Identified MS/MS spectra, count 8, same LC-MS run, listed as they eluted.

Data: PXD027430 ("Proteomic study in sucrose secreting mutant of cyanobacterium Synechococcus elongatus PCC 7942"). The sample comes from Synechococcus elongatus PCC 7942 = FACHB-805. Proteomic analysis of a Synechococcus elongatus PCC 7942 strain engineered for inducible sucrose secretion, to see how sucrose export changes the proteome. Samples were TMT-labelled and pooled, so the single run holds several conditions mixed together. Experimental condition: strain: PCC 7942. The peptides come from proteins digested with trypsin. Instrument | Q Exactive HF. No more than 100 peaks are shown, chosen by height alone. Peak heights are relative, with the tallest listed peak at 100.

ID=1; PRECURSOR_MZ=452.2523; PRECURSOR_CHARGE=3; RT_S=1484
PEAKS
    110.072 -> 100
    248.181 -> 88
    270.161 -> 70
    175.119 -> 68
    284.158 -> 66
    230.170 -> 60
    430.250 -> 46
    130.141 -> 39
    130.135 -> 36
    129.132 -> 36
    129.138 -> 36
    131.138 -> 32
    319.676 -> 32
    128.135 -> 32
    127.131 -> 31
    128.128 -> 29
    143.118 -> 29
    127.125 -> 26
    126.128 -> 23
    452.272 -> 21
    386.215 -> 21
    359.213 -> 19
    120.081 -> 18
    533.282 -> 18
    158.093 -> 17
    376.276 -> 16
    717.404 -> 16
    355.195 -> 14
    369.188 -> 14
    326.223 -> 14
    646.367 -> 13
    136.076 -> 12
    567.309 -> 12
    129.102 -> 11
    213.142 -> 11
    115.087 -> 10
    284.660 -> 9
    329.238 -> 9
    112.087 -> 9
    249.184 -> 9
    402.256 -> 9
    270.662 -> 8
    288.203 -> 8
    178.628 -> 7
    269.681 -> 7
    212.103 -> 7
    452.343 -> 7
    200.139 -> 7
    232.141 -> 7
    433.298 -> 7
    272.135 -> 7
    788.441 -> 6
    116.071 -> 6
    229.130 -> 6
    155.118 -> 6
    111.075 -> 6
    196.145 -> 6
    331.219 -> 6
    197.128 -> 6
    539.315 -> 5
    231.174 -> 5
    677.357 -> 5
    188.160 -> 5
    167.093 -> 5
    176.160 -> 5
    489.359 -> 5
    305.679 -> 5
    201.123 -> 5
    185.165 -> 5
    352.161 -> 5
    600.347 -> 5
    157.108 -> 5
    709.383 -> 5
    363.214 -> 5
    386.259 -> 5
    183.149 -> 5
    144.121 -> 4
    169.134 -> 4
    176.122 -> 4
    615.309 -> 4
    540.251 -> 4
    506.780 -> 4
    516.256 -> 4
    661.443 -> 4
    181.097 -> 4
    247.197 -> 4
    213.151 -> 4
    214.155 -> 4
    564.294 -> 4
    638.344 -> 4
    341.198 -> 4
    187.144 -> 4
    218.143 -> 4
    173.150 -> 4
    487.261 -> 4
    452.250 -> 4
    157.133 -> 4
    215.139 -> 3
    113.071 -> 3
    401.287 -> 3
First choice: [+229.1629]-EAHAAIFPNR
Estimated confidence: very high
Lower-ranked matches: nothing close
Matched peaks:
- y1, 175.119
- y3, 386.215
- y4, 533.282
- y5, 646.367
- y6, 717.404
- y7, 788.441
- b1, 359.213
- b2, 430.250
- b3, 567.309
- b3^2, 284.158
- b4, 638.344
- b4^2, 319.676
- b5, 709.383
- b5^2, 355.195
- y1-H2O, 157.108
- y1-NH3, 158.093
- y2-NH3, 272.135
- y3-NH3, 369.188
- y4-NH3, 516.256
- a1, 331.219
- a2, 402.256
- a3, 539.315
- prec^3, 452.250
- PN internal, 212.103
- immonium H, 110.072
- immonium R-NH3, 112.087
- immonium F, 120.081
- whole tag, 230.170
- reporter, 126.128
- reporter, 127.125
- reporter, 127.131
- reporter, 128.128
- reporter, 128.135
- reporter, 129.132
- reporter, 129.138
- reporter, 130.135
- reporter, 130.141
- reporter, 131.138
- immonium H 13C, 111.075
- y1 13C, 176.122
- whole tag 13C, 231.174
- b3^2 13C, 284.660

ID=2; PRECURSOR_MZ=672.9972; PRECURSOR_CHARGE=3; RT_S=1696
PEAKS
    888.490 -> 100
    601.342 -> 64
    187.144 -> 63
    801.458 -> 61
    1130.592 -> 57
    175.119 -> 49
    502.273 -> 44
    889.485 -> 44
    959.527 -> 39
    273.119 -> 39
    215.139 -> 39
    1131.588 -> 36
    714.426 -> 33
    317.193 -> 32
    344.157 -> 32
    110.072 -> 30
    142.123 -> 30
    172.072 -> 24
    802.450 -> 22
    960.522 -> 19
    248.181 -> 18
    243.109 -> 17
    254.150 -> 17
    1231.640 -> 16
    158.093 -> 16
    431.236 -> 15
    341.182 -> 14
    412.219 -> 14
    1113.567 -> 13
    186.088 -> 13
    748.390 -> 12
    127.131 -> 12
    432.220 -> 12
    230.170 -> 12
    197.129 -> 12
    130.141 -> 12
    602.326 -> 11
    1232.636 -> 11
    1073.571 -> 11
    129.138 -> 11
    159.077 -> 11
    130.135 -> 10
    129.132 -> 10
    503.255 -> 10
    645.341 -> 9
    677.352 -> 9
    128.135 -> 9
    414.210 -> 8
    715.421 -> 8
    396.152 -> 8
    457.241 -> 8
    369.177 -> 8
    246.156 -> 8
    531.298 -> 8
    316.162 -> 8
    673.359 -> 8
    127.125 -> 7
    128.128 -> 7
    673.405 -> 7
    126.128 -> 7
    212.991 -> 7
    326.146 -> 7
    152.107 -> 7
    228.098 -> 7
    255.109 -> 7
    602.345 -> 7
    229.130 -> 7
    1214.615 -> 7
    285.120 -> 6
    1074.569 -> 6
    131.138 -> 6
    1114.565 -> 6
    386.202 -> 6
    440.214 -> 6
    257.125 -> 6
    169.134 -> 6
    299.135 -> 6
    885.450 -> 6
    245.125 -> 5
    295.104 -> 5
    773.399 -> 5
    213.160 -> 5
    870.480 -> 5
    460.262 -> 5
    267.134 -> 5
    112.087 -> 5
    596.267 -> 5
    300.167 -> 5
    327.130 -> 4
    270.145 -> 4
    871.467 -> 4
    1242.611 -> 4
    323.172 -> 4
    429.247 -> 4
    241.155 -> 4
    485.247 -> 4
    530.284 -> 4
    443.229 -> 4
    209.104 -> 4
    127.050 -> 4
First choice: [+229.1629]-ETANQETEHAFAHFR
Estimated confidence: high
Lower-ranked matches: nothing close
Matched peaks:
- y1, 175.119
- y4, 530.284
- y5, 677.352
- y6, 748.390
- y7, 885.450
- y7^2, 443.229
- b2, 460.262
- b3, 531.298
- b4, 645.341
- b5, 773.399
- y1-NH3, 158.093
- immonium H, 110.072
- immonium R-NH3, 112.087
- whole tag, 230.170
- reporter, 126.128
- reporter, 127.125
- reporter, 127.131
- reporter, 128.128
- reporter, 128.135
- reporter, 129.132
- reporter, 129.138
- reporter, 130.135
- reporter, 130.141
- reporter, 131.138

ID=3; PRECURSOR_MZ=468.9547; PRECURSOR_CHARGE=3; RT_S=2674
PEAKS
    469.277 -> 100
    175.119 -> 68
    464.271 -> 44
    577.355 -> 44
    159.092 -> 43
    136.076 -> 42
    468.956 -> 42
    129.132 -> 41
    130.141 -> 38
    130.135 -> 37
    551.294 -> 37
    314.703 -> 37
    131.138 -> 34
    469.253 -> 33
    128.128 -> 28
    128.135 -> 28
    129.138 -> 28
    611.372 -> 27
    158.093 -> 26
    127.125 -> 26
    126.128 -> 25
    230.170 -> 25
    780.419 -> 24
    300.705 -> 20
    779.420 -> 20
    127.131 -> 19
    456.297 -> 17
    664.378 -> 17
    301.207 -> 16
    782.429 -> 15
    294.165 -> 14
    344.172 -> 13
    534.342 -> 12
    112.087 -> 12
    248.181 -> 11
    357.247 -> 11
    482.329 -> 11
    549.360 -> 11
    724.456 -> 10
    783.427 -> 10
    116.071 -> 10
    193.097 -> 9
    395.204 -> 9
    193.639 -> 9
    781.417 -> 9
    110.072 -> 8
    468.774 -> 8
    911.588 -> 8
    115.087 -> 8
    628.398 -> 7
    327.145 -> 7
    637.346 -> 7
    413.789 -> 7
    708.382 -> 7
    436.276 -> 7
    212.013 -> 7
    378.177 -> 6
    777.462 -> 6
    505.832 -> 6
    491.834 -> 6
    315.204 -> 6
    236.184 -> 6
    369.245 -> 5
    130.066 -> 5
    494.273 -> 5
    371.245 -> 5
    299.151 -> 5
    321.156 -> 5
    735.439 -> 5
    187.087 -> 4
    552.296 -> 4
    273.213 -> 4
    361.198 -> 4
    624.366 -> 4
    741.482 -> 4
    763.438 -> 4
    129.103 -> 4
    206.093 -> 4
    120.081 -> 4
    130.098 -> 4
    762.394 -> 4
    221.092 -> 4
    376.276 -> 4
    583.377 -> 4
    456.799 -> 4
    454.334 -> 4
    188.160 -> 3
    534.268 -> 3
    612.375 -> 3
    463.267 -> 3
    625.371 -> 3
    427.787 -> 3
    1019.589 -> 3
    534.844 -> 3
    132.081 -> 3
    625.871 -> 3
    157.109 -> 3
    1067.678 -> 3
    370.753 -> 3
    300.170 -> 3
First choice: [+229.1629]-RLEIIGVGYR
Estimated confidence: very high
Lower-ranked matches: nothing close
Matched peaks:
- y1, 175.119
- y3, 395.204
- y4, 494.273
- y5, 551.294
- y6, 664.378
- y7, 777.462
- y9, 1019.589
- b1^2, 193.639
- b3, 628.398
- b3^2, 314.703
- b4, 741.482
- b4^2, 371.245
- b5^2, 427.787
- b6, 911.588
- b6^2, 456.297
- b7^2, 505.832
- b8, 1067.678
- b8^2, 534.342
- y1-H2O, 157.109
- y1-NH3, 158.093
- y2-NH3, 321.156
- y3-NH3, 378.177
- y5-NH3, 534.268
- b2-NH3, 482.329
- b3-NH3, 611.372
- b4-NH3, 724.456
- prec^3, 468.956
- GY-CO internal, 193.097
- GY internal, 221.092
- immonium R-NH3, 112.087
- immonium Y, 136.076
- whole tag, 230.170
- reporter, 126.128
- reporter, 127.125
- reporter, 127.131
- reporter, 128.128
- reporter, 128.135
- reporter, 129.132
- reporter, 129.138
- reporter, 130.135
- reporter, 130.141
- reporter, 131.138
- b3^2 13C, 315.204
- b6^2 13C, 456.799
- b8^2 13C, 534.844
- y5 13C, 552.296
- b3-NH3 13C, 612.375

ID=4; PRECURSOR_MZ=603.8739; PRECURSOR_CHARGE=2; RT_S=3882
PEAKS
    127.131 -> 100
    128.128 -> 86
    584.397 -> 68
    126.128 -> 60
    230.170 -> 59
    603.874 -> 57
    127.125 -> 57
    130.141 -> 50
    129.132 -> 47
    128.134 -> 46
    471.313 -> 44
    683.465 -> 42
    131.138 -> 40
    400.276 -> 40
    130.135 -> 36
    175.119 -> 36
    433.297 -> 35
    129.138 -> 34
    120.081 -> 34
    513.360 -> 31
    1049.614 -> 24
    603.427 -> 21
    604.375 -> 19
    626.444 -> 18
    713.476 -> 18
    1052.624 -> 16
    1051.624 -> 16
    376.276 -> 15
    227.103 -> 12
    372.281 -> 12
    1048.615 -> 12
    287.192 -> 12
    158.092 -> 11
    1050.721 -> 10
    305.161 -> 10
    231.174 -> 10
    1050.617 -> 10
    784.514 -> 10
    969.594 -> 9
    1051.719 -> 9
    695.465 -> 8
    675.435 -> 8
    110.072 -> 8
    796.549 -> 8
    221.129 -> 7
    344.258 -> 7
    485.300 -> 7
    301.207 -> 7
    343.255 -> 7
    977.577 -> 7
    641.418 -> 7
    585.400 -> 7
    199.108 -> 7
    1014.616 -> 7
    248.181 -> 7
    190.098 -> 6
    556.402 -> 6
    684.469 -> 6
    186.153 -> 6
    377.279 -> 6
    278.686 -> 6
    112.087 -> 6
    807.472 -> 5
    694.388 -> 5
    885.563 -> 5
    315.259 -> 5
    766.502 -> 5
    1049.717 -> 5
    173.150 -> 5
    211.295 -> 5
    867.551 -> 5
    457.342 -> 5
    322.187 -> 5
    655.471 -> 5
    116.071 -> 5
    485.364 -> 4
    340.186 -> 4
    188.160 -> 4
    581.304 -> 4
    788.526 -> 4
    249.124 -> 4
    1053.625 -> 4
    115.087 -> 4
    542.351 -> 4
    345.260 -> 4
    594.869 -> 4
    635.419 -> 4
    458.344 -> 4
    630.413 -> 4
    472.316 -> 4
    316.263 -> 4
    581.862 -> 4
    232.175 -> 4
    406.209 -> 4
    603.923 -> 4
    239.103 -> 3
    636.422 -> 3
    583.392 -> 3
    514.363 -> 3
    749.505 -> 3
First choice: [+229.1629]-GLLLSATFR
Estimated confidence: very high
Lower-ranked matches: nothing close
Matched peaks:
- y1, 175.119
- y2, 322.187
- y5, 581.304
- y6, 694.388
- y7, 807.472
- b1, 287.192
- b2, 400.276
- b3, 513.360
- b4, 626.444
- b5, 713.476
- b6, 784.514
- b7, 885.563
- y1-NH3, 158.092
- y2-NH3, 305.161
- y3-NH3, 406.209
- b5-H2O, 695.465
- b6-H2O, 766.502
- b7-H2O, 867.551
- b8-H2O, 1014.616
- a2, 372.281
- a3, 485.364
- prec-H2O^2, 594.869
- prec^2, 603.874
- immonium R-NH3, 112.087
- immonium F, 120.081
- whole tag, 230.170
- reporter, 126.128
- reporter, 127.125
- reporter, 127.131
- reporter, 128.128
- reporter, 128.134
- reporter, 129.132
- reporter, 129.138
- reporter, 130.135
- reporter, 130.141
- reporter, 131.138
- whole tag 13C, 231.174
- whole tag 13C2, 232.175
- b3 13C, 514.363
- prec^2 13C, 604.375

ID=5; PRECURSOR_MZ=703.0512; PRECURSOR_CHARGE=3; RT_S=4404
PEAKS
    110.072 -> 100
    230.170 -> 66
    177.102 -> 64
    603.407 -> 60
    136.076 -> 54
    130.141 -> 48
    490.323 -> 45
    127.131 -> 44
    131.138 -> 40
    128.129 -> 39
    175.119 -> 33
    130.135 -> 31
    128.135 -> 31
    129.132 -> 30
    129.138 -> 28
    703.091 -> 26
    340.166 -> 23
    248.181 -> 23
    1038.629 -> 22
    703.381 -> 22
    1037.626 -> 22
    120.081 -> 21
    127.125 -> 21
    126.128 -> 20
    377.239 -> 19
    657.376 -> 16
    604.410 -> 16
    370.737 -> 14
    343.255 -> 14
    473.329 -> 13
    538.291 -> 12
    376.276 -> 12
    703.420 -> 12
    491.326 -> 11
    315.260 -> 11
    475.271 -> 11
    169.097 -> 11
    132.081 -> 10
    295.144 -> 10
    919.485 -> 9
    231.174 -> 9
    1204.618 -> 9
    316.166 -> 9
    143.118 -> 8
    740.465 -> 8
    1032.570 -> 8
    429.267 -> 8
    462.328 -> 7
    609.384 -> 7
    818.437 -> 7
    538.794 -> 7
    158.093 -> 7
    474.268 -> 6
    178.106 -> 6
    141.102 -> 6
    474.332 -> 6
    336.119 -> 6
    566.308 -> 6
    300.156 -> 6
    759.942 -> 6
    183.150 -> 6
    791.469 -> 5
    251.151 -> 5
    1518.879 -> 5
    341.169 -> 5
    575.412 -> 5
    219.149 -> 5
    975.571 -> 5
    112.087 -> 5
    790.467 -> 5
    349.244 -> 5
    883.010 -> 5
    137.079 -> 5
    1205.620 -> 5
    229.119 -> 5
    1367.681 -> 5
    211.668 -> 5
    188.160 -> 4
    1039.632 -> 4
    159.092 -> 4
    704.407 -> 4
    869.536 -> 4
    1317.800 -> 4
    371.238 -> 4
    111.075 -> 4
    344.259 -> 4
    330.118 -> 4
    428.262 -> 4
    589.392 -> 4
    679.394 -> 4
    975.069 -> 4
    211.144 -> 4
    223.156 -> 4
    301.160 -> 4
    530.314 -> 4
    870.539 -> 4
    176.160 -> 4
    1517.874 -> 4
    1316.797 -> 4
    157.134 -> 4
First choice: [+229.1629]-FILHYGDLTDSTNLIR
Estimated confidence: very high
Lower-ranked matches: nothing close
Matched peaks:
- y1, 175.119
- y7, 818.437
- y8, 919.485
- y9, 1032.570
- y11, 1204.618
- y12, 1367.681
- b1, 377.239
- b2, 490.323
- b3, 603.407
- b4, 740.465
- b4^2, 370.737
- b7^2, 538.291
- y1-NH3, 158.093
- a1, 349.244
- a2, 462.328
- a3, 575.412
- LH-CO internal, 223.156
- DL internal, 229.119
- LH internal, 251.151
- YGD internal, 336.119
- immonium H, 110.072
- immonium R-NH3, 112.087
- immonium F, 120.081
- immonium Y, 136.076
- whole tag, 230.170
- reporter, 126.128
- reporter, 127.125
- reporter, 127.131
- reporter, 128.129
- reporter, 128.135
- reporter, 129.132
- reporter, 129.138
- reporter, 130.135
- reporter, 130.141
- reporter, 131.138
- immonium H 13C, 111.075
- immonium Y 13C, 137.079
- whole tag 13C, 231.174
- b4^2 13C, 371.238
- b2 13C, 491.326
- b7^2 13C, 538.794
- b3 13C, 604.410
- y11 13C, 1205.620

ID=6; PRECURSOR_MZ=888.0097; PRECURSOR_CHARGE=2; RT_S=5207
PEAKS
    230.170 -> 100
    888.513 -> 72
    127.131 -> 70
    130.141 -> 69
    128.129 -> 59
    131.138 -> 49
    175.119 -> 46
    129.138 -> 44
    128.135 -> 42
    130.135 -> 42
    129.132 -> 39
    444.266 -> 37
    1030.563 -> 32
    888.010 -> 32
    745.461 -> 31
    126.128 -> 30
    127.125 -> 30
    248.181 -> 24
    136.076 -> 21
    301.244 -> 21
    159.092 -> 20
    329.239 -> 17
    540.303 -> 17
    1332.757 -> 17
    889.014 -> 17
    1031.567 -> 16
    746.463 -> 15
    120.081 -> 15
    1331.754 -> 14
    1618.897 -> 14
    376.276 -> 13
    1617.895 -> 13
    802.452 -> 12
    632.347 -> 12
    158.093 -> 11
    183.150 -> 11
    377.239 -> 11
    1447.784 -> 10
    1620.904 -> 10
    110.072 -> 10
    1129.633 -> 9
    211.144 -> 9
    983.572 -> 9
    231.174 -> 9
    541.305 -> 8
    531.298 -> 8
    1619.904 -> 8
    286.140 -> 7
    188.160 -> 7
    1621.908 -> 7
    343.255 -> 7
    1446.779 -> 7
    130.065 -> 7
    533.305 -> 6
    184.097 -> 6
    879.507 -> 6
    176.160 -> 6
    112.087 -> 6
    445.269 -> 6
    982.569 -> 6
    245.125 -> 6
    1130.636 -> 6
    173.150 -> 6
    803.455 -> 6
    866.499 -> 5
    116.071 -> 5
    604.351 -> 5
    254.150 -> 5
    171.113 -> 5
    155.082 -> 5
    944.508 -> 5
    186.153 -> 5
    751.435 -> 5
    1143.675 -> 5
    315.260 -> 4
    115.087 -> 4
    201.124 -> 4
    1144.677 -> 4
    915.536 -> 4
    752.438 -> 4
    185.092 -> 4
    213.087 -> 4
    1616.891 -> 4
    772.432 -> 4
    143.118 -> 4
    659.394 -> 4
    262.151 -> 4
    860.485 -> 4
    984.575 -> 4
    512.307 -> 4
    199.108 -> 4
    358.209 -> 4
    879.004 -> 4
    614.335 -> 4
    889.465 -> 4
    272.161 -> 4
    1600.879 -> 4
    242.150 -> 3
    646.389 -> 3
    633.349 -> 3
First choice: [+229.1629]-VDSTLGLDVIGTLSR
Estimated confidence: very high
Lower-ranked matches: nothing close
Matched peaks:
- y1, 175.119
- y2, 262.151
- y5, 533.305
- y6, 646.389
- y7, 745.461
- y8, 860.485
- y11, 1143.675
- y13, 1331.754
- y14, 1446.779
- b1, 329.239
- b2, 444.266
- b3, 531.298
- b4, 632.347
- b6, 802.452
- b7, 915.536
- b8, 1030.563
- b9, 1129.633
- y1-NH3, 158.093
- y2-NH3, 245.125
- y3-NH3, 358.209
- b4-H2O, 614.335
- a1, 301.244
- a4, 604.351
- prec-H2O^2, 879.004
- prec^2, 888.010
- TLG-H2O internal, 254.150
- TLG internal, 272.161
- GLD internal, 286.140
- immonium R-NH3, 112.087
- whole tag, 230.170
- reporter, 126.128
- reporter, 127.125
- reporter, 127.131
- reporter, 128.129
- reporter, 128.135
- reporter, 129.132
- reporter, 129.138
- reporter, 130.135
- reporter, 130.141
- reporter, 131.138
- whole tag 13C, 231.174
- b2 13C, 445.269
- b4 13C, 633.349
- y7 13C, 746.463
- b6 13C, 803.455
- prec-H2O^2 13C, 879.507
- b8 13C, 1031.567
- b9 13C, 1130.636
- y11 13C, 1144.677
- y13 13C, 1332.757
- y14 13C, 1447.784

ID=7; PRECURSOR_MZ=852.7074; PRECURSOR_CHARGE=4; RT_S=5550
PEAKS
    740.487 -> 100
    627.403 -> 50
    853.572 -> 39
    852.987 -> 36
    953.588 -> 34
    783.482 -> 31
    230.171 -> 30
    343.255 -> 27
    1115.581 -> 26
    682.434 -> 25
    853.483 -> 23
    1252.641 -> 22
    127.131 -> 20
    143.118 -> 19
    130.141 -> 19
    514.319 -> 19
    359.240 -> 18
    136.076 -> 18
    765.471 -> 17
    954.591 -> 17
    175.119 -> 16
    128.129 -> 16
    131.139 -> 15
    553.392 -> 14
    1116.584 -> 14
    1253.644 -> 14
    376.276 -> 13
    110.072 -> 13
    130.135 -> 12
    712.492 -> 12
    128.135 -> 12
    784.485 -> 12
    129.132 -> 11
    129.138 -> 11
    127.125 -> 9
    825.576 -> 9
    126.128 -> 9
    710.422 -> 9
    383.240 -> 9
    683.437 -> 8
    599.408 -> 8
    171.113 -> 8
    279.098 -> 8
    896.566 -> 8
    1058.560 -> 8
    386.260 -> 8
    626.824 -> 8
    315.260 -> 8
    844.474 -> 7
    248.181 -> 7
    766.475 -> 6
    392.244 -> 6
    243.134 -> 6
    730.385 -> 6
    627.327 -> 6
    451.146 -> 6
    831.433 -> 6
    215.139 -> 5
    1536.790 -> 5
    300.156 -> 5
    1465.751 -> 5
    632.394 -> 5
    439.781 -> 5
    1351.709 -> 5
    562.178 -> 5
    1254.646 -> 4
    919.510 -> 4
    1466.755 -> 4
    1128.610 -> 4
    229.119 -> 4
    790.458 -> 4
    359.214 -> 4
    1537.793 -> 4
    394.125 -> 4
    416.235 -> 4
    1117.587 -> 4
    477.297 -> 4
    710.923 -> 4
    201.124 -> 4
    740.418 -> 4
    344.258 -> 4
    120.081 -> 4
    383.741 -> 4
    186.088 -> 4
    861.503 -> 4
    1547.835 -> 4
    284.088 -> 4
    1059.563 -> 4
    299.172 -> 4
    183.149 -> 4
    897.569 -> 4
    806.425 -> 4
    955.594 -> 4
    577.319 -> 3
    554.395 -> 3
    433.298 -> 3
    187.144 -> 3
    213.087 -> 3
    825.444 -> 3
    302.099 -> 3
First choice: [+229.1629]-LPLETLGLEGDYDILANVHGGGLTGQADAIR
Estimated confidence: very high
Lower-ranked matches: nothing close
Matched peaks:
- y1, 175.119
- y3, 359.240
- y7, 730.385
- y8, 831.433
- y11, 1058.560
- y12, 1115.581
- y13, 1252.641
- y13^2, 626.824
- y14, 1351.709
- y15, 1465.751
- y16, 1536.790
- y17^2, 825.444
- b1, 343.255
- b3, 553.392
- b4, 682.434
- b5, 783.482
- b6, 896.566
- b7, 953.588
- b5-H2O, 765.471
- a1, 315.260
- EGD-H2O internal, 284.088
- LAN internal, 299.172
- GLE internal, 300.156
- EGD internal, 302.099
- DYD internal, 394.125
- GDYD internal, 451.146
- immonium H, 110.072
- immonium Y, 136.076
- whole tag, 230.171
- reporter, 126.128
- reporter, 127.125
- reporter, 127.131
- reporter, 128.129
- reporter, 128.135
- reporter, 129.132
- reporter, 129.138
- reporter, 130.135
- reporter, 130.141
- reporter, 131.139
- b1 13C, 344.258
- b3 13C, 554.395
- y13^2 13C, 627.327
- b4 13C, 683.437
- b5-H2O 13C, 766.475
- b5 13C, 784.485
- b6 13C, 897.569
- b7 13C, 954.591
- b7 13C2, 955.594
- y11 13C, 1059.563
- y12 13C, 1116.584
- y12 13C2, 1117.587
- y13 13C, 1253.644
- y13 13C2, 1254.646
- y15 13C, 1466.755
- y16 13C, 1537.793

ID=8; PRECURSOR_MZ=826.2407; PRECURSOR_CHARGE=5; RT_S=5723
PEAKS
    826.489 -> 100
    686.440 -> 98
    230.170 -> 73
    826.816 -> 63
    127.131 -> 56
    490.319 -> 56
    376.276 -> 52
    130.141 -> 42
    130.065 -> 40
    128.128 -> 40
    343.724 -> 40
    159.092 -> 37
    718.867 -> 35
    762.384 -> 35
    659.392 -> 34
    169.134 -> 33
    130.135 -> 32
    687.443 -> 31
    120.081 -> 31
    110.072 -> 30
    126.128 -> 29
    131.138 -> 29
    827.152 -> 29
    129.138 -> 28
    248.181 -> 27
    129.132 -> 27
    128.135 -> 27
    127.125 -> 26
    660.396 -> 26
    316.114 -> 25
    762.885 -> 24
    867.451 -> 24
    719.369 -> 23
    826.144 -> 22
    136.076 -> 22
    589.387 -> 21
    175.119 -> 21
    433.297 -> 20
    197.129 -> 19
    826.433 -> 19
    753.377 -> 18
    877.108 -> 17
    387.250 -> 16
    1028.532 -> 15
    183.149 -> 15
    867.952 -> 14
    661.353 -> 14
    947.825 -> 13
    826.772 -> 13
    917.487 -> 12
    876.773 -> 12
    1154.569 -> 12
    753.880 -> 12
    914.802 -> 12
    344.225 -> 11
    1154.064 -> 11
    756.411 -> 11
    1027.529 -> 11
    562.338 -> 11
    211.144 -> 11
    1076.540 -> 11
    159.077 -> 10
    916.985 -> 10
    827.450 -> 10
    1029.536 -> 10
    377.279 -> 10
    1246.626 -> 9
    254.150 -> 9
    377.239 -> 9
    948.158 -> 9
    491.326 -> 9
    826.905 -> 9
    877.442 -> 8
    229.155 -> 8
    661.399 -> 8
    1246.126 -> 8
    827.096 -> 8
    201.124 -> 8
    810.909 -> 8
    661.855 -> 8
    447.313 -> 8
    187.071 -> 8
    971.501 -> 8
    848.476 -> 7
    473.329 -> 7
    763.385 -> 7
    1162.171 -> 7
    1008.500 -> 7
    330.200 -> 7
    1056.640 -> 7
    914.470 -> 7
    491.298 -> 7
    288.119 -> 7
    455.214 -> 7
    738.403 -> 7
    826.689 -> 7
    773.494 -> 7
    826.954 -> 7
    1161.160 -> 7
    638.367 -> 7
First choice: [+229.1629]-K[+229.1629]ADGTSSTDDSPIVTEEDIAHIVASWTGVPVNK[+229.1629]
Estimated confidence: very high
Lower-ranked matches: nothing close
Matched peaks:
- y1, 376.276
- y2, 490.319
- y3, 589.387
- y4, 686.440
- y4^2, 343.724
- b3, 773.494
- b3^2, 387.250
- b9^2, 661.353
- b10^2, 718.867
- b11^2, 762.384
- b12^2, 810.909
- b13^2, 867.451
- b14^2, 916.985
- b18^2, 1154.064
- b20^2, 1246.126
- b21^3, 876.773
- b22^3, 914.470
- b11-H2O^2, 753.377
- GT internal, 159.077
- VP-CO internal, 169.134
- PI-CO internal, 183.149
- AD internal, 187.071
- VP internal, 197.129
- VT internal, 201.124
- PI internal, 211.144
- GVP internal, 254.150
- immonium H, 110.072
- immonium W, 159.092
- whole tag, 230.170
- reporter, 126.128
- reporter, 127.125
- reporter, 127.131
- reporter, 128.128
- reporter, 128.135
- reporter, 129.132
- reporter, 129.138
- reporter, 130.135
- reporter, 130.141
- reporter, 131.138
- y4^2 13C, 344.225
- y1 13C, 377.279
- y2 13C, 491.326
- b9^2 13C, 661.855
- y4 13C, 687.443
- b10^2 13C, 719.369
- b11-H2O^2 13C, 753.880
- b11^2 13C, 762.885
- b11^2 13C2, 763.385
- b13^2 13C, 867.952
- b21^3 13C, 877.108
- b21^3 13C2, 877.442
- b22^3 13C, 914.802
- b14^2 13C, 917.487
- b18^2 13C, 1154.569
- b20^2 13C, 1246.626
Likely interfering peptide: [+229.1629]-FPYTTSTPGNNFASTPEGK[+229.1629], charge 3, m/z 825.43; its peaks: y2 433.297, y3 562.338, y4 659.392, b4 738.403, b7 1027.529